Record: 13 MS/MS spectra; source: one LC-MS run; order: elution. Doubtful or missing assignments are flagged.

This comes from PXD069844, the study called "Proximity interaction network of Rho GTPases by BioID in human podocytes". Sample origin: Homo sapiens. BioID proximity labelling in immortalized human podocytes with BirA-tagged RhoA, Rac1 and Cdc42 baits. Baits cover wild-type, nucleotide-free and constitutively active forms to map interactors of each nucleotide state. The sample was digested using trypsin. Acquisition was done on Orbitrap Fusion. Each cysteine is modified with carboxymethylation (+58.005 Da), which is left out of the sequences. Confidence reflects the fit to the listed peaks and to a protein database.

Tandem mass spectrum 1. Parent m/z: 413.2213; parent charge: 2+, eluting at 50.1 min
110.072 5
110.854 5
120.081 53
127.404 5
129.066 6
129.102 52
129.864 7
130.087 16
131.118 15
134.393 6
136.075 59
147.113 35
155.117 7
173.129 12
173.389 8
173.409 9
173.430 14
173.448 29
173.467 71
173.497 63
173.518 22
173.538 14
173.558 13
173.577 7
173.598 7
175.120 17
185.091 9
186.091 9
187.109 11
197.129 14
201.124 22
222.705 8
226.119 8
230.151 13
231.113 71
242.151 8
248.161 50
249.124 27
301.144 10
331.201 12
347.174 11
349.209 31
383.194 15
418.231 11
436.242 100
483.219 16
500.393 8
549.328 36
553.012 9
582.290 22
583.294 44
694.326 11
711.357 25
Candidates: {"EFLSTTK": "90%"}
Elemental formula: C37H60N8O13 | Calculated monoisotopic mass: 824.4280 Da | Share of listed intensity explained: 37% | Organism: Homo sapiens
Interpreted peaks:
ion	m/z
imm. F	120.081
y1-H2O	129.102
y1-NH3	130.087
y1	147.113
y2-H2O	230.151
y2	248.161
a2	249.124
y3-H2O	331.201
y3	349.209
y4-H2O	418.231
y4	436.242
y5	549.328

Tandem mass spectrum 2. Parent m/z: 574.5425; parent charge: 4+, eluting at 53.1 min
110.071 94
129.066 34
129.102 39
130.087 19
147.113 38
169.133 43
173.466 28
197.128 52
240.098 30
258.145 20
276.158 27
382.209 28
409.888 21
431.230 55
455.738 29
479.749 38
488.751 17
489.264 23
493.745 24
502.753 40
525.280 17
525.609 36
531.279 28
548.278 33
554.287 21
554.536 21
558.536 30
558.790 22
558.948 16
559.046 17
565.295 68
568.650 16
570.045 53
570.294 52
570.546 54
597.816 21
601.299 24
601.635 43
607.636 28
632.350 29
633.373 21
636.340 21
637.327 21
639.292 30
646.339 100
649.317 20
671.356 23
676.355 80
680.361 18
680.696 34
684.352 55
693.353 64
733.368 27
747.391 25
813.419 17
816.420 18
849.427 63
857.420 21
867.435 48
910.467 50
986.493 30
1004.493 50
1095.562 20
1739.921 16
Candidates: no confident match

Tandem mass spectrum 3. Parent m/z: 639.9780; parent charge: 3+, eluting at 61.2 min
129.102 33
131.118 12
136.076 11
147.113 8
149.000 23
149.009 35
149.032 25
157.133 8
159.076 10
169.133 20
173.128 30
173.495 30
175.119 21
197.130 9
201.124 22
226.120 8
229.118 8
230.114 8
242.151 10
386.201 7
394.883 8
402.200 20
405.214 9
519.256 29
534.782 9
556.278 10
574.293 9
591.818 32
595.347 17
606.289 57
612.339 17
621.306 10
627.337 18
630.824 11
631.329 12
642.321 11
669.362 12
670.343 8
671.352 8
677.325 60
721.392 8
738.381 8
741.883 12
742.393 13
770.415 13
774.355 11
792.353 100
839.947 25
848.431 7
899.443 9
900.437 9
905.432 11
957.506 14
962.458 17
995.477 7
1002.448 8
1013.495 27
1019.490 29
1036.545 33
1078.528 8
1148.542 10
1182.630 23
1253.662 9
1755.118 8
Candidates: {"TKGDPLGTEGGLDASNTER": "99%"}
Elemental formula: C77H128N24O33 | Calculated monoisotopic mass: 1916.9076 Da | Share of listed intensity explained: 47% | Organism: Homo sapiens
Interpreted peaks:
ion	m/z
internal GT	159.076
y1	175.119
internal LD-CO	201.124
internal LD	229.118
b4	402.200
y3	405.214
y4	519.256
y5	606.289
b6	612.339
b13^2+	621.306
b7	669.362
y6	677.325
b8	770.415
y7-H2O	774.355
y7	792.353
b9	899.443
y18-NH3^2+	900.437
y8	905.432
y9	962.458
b11-H2O	995.477
y10-NH3	1002.448
b11	1013.495
y10	1019.490
y11	1148.542

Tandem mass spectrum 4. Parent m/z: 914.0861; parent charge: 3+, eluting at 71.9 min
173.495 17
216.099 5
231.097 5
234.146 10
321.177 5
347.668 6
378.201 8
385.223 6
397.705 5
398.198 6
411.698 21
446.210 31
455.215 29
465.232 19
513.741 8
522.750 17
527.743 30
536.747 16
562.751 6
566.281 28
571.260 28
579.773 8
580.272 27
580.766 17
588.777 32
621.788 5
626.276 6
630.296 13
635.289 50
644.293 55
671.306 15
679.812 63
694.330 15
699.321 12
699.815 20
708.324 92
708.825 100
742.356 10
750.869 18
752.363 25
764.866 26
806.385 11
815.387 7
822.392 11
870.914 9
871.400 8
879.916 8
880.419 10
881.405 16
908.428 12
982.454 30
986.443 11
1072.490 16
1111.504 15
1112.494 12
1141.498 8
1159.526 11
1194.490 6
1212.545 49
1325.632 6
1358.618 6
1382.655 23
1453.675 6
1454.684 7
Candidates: no confident match

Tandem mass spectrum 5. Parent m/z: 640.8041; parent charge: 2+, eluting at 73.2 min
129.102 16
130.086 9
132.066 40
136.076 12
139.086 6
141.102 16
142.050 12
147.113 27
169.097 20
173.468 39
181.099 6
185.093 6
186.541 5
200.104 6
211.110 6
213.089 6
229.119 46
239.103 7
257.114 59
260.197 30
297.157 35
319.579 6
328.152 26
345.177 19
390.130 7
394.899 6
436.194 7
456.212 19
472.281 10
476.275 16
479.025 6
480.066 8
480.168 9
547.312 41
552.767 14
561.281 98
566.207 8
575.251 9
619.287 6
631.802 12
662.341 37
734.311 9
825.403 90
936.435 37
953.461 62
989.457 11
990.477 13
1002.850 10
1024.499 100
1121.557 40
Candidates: not identified

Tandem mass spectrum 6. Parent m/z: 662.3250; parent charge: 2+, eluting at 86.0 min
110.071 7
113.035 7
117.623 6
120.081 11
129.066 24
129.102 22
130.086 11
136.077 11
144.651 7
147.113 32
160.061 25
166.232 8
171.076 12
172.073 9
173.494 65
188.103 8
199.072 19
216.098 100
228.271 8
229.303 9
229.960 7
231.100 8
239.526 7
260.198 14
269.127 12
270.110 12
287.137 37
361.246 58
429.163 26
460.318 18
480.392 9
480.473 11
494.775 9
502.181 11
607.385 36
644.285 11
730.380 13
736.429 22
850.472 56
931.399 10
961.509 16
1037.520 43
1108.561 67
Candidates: no confident match

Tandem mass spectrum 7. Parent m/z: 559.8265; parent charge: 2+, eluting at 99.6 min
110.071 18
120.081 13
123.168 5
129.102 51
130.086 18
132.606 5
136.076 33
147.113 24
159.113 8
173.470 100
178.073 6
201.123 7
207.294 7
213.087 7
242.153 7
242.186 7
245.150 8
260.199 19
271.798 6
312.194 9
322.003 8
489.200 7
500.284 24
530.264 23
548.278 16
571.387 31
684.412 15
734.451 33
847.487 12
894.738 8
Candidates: no confident match

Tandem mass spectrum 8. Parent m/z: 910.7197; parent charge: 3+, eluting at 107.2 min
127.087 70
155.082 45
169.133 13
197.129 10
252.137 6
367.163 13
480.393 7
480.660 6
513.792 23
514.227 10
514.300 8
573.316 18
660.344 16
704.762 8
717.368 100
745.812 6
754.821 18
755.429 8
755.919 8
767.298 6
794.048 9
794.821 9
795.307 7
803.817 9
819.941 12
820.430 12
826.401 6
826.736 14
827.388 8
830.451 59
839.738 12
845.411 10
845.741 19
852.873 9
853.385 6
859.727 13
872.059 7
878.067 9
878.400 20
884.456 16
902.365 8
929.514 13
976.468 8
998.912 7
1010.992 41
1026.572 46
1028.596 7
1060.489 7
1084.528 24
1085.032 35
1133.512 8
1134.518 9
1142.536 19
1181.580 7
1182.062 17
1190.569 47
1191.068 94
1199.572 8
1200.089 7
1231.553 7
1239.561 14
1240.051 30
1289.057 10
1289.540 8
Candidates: none found

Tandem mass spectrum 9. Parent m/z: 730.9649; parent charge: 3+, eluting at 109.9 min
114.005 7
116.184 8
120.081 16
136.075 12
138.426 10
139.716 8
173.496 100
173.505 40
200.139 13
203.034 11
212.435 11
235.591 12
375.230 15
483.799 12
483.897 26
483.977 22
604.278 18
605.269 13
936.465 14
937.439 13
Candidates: no reliable match

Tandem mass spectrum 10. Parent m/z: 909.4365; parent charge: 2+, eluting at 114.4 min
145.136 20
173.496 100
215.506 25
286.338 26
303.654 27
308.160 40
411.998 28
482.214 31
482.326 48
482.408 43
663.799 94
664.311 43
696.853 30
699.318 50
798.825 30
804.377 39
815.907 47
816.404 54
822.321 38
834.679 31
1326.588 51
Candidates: unassigned

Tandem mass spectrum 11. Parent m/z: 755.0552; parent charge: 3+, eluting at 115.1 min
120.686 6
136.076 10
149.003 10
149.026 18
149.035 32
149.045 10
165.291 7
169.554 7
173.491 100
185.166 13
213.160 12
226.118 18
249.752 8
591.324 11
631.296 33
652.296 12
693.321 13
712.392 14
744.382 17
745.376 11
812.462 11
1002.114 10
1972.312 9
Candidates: no confident match

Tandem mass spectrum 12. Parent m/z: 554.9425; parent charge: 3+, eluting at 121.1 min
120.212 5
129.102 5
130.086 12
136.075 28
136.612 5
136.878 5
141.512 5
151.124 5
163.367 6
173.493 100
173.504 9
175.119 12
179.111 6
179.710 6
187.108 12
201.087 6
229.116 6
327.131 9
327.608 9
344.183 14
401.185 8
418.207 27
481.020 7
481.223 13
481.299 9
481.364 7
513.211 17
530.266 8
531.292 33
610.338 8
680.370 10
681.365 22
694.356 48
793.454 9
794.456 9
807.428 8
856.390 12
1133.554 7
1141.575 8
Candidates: unknown

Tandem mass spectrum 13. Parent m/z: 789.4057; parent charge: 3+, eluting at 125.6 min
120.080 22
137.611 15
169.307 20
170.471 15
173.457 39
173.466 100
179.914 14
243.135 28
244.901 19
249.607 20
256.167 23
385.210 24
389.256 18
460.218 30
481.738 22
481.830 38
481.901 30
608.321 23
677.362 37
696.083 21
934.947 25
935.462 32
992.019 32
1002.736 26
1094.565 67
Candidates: unknown